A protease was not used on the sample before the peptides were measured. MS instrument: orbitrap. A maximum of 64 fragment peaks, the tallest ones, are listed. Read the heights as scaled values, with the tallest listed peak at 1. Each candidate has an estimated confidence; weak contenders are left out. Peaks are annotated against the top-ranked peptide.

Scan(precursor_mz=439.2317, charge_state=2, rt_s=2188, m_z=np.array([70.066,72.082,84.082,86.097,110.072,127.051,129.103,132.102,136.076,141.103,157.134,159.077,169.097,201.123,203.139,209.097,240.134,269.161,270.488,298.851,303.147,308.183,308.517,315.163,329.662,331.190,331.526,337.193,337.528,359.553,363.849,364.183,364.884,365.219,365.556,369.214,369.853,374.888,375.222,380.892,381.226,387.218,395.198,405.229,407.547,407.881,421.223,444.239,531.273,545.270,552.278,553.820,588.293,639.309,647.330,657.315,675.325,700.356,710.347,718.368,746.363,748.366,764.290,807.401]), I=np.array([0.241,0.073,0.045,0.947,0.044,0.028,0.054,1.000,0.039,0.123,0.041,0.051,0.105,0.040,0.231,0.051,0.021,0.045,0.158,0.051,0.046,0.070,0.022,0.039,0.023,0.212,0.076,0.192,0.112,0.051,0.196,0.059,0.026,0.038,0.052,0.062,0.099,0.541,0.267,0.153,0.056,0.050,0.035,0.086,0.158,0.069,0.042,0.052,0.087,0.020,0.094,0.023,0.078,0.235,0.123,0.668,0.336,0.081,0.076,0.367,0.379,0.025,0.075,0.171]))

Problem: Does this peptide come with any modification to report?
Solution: None to report.

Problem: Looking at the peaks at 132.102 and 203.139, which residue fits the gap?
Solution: Gap 71.037: alanine (A), residue mass 71.037.

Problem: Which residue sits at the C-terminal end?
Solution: L/I (leucine or isoleucine).

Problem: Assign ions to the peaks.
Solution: 132.102 = y1, 203.139 = y2, 387.218 = b3, 444.239 = b4, 531.273 = b5, 588.293 = b6, 675.325 = b7, 746.363 = b8, 657.315 = b7-H2O, 647.330 = a7, 718.368 = a8, 159.077 = internal SA, 72.082 = V immonium, 86.097 = L/I immonium

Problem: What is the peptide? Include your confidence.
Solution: RVMGSGSAL
Confidence: very strong, 99%

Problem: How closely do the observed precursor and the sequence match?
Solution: Expected m/z 439.2316; deviation +0.1 ppm.

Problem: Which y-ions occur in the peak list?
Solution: y1 and y2.

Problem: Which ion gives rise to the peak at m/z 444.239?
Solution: Identity of m/z 444.239: b4 - the first 4 residues (RVMG), charge 1+.

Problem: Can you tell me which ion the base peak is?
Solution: m/z 132.102 is due to y1, that is, the last residue (L), charge 1+.